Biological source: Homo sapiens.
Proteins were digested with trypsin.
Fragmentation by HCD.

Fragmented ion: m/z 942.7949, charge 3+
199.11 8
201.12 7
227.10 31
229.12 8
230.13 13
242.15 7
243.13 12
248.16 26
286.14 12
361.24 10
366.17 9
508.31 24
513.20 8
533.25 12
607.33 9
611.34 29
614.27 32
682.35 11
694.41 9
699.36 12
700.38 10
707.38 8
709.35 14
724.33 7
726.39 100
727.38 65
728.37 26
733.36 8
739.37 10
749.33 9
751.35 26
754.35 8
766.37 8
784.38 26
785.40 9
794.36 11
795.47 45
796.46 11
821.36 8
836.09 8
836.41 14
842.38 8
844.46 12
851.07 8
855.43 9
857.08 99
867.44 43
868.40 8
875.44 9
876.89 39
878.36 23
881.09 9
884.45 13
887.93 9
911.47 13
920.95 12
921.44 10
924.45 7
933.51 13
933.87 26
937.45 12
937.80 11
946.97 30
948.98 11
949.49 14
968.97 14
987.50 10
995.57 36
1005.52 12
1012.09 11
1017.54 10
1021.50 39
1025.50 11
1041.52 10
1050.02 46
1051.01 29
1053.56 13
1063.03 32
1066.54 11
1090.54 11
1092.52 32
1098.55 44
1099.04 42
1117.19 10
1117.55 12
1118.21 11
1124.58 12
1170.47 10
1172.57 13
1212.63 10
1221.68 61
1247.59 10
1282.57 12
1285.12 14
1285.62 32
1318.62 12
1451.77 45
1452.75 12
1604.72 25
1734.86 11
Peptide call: GEGEQLLGPPNPEGDNPESITSVFITK with an M+1 precursor
Assignment confidence: fairly confident, 90%
Modifications: none
Elemental formula: C123H193N31O45
Bond coverage: 13 of 26
Protein match: Transformation/transcription domain-associated protein (TRRAP, Q9Y4A5)
Species: Homo sapiens
Peaks accounted for: 248.16 y2; 361.24 y3; 508.31 y4; 694.41 y6; 795.47 y7; 995.57 y9; 1221.68 y11; 611.34 y11²⁺; 867.44 y16²⁺; 924.45 y17²⁺; 1021.50 y19²⁺; 1050.02 y20²⁺; 614.27 b6; 784.38 b8; 1092.52 b11; 1318.62 b13; 1604.72 b16; 1041.52 y20-NH3²⁺; 709.35 b7-H2O; 766.37 b8-H2O; 1172.57 b12-NH3; 366.17 GPPN internal; 513.20 PEGDN internal